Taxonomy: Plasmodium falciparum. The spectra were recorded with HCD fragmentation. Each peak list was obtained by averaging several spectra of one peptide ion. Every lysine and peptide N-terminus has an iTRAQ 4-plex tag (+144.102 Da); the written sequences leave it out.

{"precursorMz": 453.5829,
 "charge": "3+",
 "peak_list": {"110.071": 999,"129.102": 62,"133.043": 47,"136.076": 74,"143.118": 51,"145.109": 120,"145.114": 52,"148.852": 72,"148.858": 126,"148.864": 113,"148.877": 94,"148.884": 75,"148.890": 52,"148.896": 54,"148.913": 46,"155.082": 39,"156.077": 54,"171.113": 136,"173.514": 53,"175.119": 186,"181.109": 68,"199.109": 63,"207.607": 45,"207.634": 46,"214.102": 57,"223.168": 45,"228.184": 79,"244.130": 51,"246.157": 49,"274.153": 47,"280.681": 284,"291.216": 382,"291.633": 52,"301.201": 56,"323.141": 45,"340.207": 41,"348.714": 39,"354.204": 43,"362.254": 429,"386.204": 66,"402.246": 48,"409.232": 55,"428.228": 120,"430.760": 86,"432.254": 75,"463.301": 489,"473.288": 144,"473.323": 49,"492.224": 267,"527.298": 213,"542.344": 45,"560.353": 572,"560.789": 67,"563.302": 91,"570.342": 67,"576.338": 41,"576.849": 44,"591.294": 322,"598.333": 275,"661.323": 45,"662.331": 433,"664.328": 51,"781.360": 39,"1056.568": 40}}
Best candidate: EM[+15.9949]AVAHPTAK
Assignment confidence: firm
Formula: C53[13C]6H99N15[15N]2O17S
Matched peaks: 291.216 = y(1), 362.254 = y(2), 463.301 = y(3), 560.353 = y(4), 280.681 = y(4)²⁺, 274.153 = b(1), 492.224 = b(3), 591.294 = b(4), 662.331 = b(5), 542.344 = y(4)-H2O, 340.207 = y(5)-H2O²⁺, 428.228 = b(3)-CH4SO, 527.298 = b(4)-CH4SO, 598.333 = b(5)-CH4SO, 246.157 = a(1), 563.302 = a(4), 432.254 = prec-CH4SO³⁺, 143.118 = internal AV-CO, 171.113 = internal AV, 199.109 = internal PT, 110.071 = imm H, 145.109 = whole tag